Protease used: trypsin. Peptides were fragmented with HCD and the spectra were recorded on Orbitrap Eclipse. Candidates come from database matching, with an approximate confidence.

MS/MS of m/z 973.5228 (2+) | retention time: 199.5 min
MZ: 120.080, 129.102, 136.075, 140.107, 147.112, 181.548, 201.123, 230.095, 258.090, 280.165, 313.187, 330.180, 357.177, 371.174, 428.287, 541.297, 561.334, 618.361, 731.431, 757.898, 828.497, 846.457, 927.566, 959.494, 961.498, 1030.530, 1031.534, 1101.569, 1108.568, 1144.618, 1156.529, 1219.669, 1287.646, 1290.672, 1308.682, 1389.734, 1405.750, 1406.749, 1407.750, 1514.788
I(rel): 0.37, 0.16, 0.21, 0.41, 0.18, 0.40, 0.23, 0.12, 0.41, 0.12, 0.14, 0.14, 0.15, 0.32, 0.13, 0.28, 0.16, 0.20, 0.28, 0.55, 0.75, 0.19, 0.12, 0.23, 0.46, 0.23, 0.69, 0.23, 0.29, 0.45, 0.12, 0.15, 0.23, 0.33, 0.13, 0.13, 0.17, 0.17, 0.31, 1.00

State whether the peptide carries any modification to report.
Yes, it bears propionylation on K4.

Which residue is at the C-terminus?
Lysine, K.

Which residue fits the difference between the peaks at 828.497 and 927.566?
Taking the difference yields 99.069, in agreement with valine (V), residue mass 99.068.

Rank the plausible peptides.
DIQK(prop)WEYVPLGPFLGK
Estimated probability: 90%

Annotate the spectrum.
147.112 is y1; 561.334 is y5; 618.361 is y6; 828.497 is y8; 927.566 is y9; 1219.669 is y11; 1405.750 is y12; 357.177 is b3; 541.297 is b4; 129.102 is y1-H2O; 201.123 is a2; 120.080 is immonium F; 136.075 is immonium Y; 1406.749 is y12 M+1

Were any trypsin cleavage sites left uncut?
Zero missed sites.

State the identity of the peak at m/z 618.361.
Identity of m/z 618.361: y6 - the last 6 residues (GPFLGK), charge 1+.

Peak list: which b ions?
b3 and b4.

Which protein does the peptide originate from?
Fumarylacetoacetase (FAH, P16930, Homo sapiens), residues 238 to 253.